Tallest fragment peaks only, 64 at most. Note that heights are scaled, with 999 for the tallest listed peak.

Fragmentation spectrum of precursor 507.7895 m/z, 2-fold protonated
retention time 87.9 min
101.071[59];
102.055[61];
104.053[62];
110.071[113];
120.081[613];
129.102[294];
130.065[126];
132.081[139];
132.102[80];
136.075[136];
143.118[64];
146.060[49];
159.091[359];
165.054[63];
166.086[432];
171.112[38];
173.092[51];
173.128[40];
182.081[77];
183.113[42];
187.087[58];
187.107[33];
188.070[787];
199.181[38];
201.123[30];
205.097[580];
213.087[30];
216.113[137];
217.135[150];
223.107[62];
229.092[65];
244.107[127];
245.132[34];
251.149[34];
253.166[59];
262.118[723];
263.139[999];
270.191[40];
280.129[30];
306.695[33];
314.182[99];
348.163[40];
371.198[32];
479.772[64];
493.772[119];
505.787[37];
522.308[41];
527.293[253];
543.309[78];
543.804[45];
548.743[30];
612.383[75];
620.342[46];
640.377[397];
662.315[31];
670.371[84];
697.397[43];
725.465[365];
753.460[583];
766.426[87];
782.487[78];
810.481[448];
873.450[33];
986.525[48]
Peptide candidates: {"LRQELLGW": "confident"}
Formula: C47H75N13O12
Calculated monoisotopic mass: 1013.5658 Da
Matched intensity: 42%
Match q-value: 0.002
Source protein: Cytoskeleton-associated protein 5 (CKAP5, Q14008)
Position in protein: 994-1001
Taxon: Homo sapiens
Measured neutral mass: 1013.564 Da
Matched peaks: y2 (262.118), b6 (753.460), y1 (205.097), b7 (810.481), b5 (640.377), a6 (725.465), W immonium (159.091), b4 (527.293), y2-H2O (244.107), a7 (782.487), a5 (612.383), E immonium (102.055), b2-NH3 (253.166), Q immonium (101.071), y1-H2O (187.087), b2 (270.191)

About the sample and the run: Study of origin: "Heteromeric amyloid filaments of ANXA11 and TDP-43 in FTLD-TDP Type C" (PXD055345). The sample derives from Homo sapiens. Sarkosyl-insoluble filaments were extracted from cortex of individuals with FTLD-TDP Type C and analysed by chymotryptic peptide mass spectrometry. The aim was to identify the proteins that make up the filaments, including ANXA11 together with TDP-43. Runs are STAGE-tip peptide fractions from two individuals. Sample details: material: prefrontal cortex, sarkosyl-insoluble filament extract; clinical group: FTLD-TDP type C; extract: sarkosyl-insoluble, chymotrypsin digest; fraction: 4. Digestion enzyme: chymotrypsin. Fragmentation: HCD; instrument: Q Exactive Plus.